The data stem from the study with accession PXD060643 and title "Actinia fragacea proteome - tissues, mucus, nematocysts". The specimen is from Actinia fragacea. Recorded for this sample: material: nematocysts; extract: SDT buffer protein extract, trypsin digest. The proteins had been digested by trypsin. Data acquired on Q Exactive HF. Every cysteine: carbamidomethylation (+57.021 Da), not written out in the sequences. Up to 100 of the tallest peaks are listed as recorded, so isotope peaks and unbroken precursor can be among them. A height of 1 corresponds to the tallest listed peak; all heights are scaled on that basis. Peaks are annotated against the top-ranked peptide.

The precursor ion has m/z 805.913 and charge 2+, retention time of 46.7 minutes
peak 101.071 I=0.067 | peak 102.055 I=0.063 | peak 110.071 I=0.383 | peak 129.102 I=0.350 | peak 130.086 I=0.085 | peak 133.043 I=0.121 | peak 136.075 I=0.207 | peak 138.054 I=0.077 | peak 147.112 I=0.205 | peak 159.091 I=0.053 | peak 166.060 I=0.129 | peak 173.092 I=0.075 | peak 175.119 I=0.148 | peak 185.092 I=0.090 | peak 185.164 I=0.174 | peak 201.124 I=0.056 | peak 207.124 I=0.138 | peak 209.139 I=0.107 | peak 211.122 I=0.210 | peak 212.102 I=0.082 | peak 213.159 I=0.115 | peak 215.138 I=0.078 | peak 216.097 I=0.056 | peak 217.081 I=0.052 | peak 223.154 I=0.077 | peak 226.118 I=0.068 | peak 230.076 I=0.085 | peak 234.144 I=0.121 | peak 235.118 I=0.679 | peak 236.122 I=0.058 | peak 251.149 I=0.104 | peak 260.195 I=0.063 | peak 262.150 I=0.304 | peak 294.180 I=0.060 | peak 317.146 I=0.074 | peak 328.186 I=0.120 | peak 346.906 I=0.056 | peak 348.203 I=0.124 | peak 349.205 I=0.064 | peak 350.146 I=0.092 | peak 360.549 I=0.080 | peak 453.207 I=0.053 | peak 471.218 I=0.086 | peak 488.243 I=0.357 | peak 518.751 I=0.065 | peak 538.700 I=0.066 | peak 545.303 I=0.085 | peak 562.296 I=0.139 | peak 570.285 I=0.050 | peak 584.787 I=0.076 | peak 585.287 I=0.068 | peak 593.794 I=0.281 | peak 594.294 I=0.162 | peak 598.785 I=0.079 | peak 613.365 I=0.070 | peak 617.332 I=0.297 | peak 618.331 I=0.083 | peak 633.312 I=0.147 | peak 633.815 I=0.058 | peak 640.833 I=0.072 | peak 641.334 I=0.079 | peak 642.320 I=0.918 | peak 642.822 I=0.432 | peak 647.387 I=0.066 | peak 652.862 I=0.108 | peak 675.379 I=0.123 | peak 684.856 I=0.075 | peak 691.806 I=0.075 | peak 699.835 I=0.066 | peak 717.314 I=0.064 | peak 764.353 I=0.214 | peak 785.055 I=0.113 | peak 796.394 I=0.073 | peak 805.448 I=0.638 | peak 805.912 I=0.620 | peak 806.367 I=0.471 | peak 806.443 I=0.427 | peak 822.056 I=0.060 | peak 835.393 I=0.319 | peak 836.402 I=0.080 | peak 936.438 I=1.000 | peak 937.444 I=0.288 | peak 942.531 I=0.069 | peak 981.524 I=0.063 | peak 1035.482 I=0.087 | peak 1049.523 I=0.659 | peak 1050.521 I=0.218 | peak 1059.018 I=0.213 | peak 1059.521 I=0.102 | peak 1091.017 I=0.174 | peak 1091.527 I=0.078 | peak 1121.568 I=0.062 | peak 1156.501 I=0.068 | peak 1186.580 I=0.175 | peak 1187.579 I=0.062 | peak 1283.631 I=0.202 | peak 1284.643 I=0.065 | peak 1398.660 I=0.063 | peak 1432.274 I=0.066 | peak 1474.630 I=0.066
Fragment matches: 102.055 -> imm E, 110.071 -> imm H, 173.092 -> int TA, 175.119 -> y1, 185.164 -> a2, 207.124 -> int PH-CO, 213.159 -> b2, 215.138 -> int LT, 217.081 -> int ES, 223.154 -> int HL-CO, 235.118 -> int PH, 236.122 -> int PH 13C, 251.149 -> int HL, 262.150 -> y2, 328.186 -> b3, 348.203 -> int PHL, 349.205 -> int PHL 13C, 350.146 -> int DPH, 471.218 -> y4-NH3, 488.243 -> y4, 562.296 -> b5, 584.787 -> y10-H2O++, 585.287 -> y10-H2O++ 13C, 593.794 -> y10++, 594.294 -> y10++ 13C, 633.312 -> y11-H2O++, 633.815 -> y11-H2O++ 13C, 642.320 -> y11++, 642.822 -> y11++ 13C, 647.387 -> a6, 675.379 -> b6, 699.835 -> y12++, 764.353 -> y6, 805.912 -> prec++, 835.393 -> y7, 836.402 -> y7 13C, 936.438 -> y8, 937.444 -> y8 13C, 1049.523 -> y9, 1050.521 -> y9 13C, 1186.580 -> y10, 1187.579 -> y10 13C, 1283.631 -> y11, 1284.643 -> y11 13C, 1398.660 -> y12
Ranking:
  LVDPHLTAFEPESR	firm
Molecular formula: C72H111N19O23
Calculated monoisotopic mass: 1609.8100 Da
Intensity explained: 60%
Bonds covered: 10 of 13
Protein: calcium/calmodulin-dependent protein kinase (LOC116292797, A0A6P8HM00)
Neutral mass: 1609.811 Da